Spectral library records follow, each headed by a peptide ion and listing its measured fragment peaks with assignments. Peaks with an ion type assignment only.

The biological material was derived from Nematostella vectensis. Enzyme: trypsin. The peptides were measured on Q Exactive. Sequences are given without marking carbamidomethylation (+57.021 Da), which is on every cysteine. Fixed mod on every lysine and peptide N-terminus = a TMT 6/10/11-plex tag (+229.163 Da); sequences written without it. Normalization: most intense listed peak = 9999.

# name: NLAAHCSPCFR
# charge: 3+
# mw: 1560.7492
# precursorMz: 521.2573
110.071, 9999 imm(H)
112.087, 248 imm(R-NH3)
120.081, 371 imm(F)
133.043, 876 imm(C(cam))
158.092, 301 y1-NH3+
175.118, 900 y1+
181.108, 232 int. AH-CO
209.103, 204 int. AH
230.095, 191 int. PC-CO
230.169, 590 intact tag
258.090, 528 int. PC
298.096, 241 int. HC
322.186, 272 y2+
344.212, 802 b1+
429.301, 384 a2+
457.296, 1667 b2+
465.190, 179 y3-NH3+
500.338, 237 a3+
528.333, 3496 b3+
562.242, 563 y4-NH3+
571.375, 459 a4+
579.268, 1814 y4+
599.369, 4245 b4+
666.300, 1822 y5+
708.433, 706 a5+
736.428, 798 b5+
809.305, 184 y6-NH3+
826.331, 2705 y6+
868.463, 296 a6+
896.458, 220 b6+
963.389, 557 y7+
983.490, 184 b7+
Certainty: near certain

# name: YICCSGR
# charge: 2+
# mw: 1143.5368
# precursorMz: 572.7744
112.087, 3218 imm(R-NH3)
133.042, 4779 imm(C(cam))
158.092, 5733 y1-NH3+
175.118, 7425 y1+
215.113, 1824 y2-NH3+
230.169, 9999 intact tag
232.139, 998 y2+
302.144, 1219 y3-NH3+
365.237, 2466 a1+
393.231, 6313 b1+
462.174, 1140 y4-NH3+
478.321, 1104 a2+
479.201, 1365 y4+
506.315, 5128 b2+
622.204, 1640 y5-NH3+
638.350, 1107 a3+
639.230, 2519 y5+
666.345, 4365 b3+
752.313, 3823 y6+
798.379, 1843 a4+
826.374, 2001 b4+
885.411, 1023 a5+
895.403, 1601 b5-H2O+
913.406, 1651 b5+
Certainty: near certain